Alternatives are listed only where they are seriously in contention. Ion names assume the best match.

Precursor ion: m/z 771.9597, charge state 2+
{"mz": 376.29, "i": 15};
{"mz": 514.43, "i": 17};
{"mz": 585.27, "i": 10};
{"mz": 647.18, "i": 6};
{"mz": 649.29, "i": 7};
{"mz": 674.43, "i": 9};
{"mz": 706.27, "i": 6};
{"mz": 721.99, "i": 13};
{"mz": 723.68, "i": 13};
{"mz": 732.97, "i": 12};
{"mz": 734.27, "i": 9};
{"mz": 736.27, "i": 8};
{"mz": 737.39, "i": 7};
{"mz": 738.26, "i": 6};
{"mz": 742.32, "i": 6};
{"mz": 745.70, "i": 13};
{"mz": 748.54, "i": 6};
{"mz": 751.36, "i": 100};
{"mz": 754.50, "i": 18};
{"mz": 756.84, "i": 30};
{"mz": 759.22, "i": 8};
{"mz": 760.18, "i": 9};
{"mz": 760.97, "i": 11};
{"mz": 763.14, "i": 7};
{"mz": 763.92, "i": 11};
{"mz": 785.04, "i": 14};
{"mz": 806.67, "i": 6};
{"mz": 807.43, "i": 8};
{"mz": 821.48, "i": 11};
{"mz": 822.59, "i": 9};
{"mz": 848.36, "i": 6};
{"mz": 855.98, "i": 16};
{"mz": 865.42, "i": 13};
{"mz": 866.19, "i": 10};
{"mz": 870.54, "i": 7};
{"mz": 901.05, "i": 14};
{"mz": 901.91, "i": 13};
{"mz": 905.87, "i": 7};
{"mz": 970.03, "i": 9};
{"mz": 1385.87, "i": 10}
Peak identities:
376.29 → y1
821.48 → y5
585.27 → y3-H2O
674.43 → y4
763.14 → precursor-H2O++
Possible peptides:
- [+229.1629]-MTFLFANLK[+229.1629]: fairly high
Theoretical neutral mass: 1541.9046 Da
Bond coverage: 3 of 8
Residues the ladder does not order: M1-L4, A6-L8

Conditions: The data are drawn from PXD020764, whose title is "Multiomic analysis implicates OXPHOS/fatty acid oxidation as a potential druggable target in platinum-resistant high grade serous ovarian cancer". The analysed material came from Homo sapiens. Conditions of this sample: material: cells; health: high grade serous ovarian cancer; extract: acetyl-lysine peptide enrichment (acetylome); multiplexed conditions: cell line pairs (platinum-sensitive and resistant), carboplatin 8 h, 24 h or vehicle, plus bridge channel. Digestion enzyme: trypsin. The instrument in this experiment was Orbitrap Fusion; ions were fragmented by CID. Expect fragment mass errors of up to 0.5 m/z.